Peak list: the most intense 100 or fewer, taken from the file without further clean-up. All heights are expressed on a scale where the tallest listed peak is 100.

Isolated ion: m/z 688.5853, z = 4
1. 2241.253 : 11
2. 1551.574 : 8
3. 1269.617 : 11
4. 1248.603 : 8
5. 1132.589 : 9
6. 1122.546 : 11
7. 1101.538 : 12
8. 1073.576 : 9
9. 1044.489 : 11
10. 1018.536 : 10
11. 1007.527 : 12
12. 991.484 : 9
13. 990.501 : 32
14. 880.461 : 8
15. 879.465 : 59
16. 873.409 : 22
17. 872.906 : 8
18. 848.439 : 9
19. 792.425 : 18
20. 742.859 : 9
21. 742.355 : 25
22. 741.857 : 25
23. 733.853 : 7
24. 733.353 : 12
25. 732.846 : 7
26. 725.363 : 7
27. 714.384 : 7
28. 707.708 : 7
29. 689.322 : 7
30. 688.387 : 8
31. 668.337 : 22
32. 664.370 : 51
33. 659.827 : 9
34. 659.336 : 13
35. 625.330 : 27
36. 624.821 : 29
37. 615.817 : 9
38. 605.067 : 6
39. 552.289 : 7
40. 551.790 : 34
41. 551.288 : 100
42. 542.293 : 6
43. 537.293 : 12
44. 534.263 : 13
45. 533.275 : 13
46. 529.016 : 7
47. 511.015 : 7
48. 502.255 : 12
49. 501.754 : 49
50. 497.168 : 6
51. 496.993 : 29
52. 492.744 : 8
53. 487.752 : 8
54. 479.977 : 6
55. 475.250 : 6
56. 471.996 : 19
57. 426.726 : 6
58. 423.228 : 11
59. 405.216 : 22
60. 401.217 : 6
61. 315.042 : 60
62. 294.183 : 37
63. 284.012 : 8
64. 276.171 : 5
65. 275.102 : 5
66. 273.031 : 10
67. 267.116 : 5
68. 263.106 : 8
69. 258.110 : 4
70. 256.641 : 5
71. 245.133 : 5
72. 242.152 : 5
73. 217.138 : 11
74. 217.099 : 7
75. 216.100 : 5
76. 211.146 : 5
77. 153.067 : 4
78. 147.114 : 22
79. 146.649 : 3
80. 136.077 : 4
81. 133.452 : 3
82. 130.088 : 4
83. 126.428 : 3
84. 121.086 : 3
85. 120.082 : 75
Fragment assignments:
ion	m/z
y1 +K	147.11
y2 +F	294.18
y3 +E	423.23
y4 +Q	551.29
y5 +I	664.37
y6 +Q	792.43
y7 +S	879.47
y8 +Q	1007.53
y9 +D	1122.55
y10 +F	1269.62
b7	714.38
b8^2 +S	401.22
b10^2 +SN	501.75
b12^2 +VF	624.82
b13^2 +S	668.34
b14^2 +M[Oxidation]	741.86
b16^2 +FD	872.91
b19^2 +QSQ	1044.49
y1-17	130.09
y2-18	276.17
y3-18	405.22
y4-18	533.28
y4-17	534.26
y8-17	990.50
b10-18^2	492.74
b11-18^2	542.29
b12-18^2	615.82
b13-18^2	659.34
b13-17^2	659.83
b14-18^2	732.85
b14-17^2	733.35
QS internal	216.10
QI internal	242.15
QE internal	258.11
FD internal	263.11
imm. F	120.08
imm. F 13C	121.09
b10^2 13C	502.26
y4 13C	552.29
b14-17^2 13C	733.85
b14^2 13C	742.36
b14^2 13C2	742.86
y7 13C	880.46
Ranked matches: {"KRAEGTASSNVFSM[Oxidation]FDQSQIQEFK": "99%"}
Modified residues: oxidation on M14
Molecular formula: C118H183N33O41S
Cleavages seen: 15 of 23
Taxon: Homo sapiens
Measured neutral mass: 2750.312 Da
Order not shown by the fragments: K1-A7, S9-N10, V11-F12

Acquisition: Source organism: Homo sapiens. The proteins had been digested by trypsin. MS2 fragmentation method: HCD.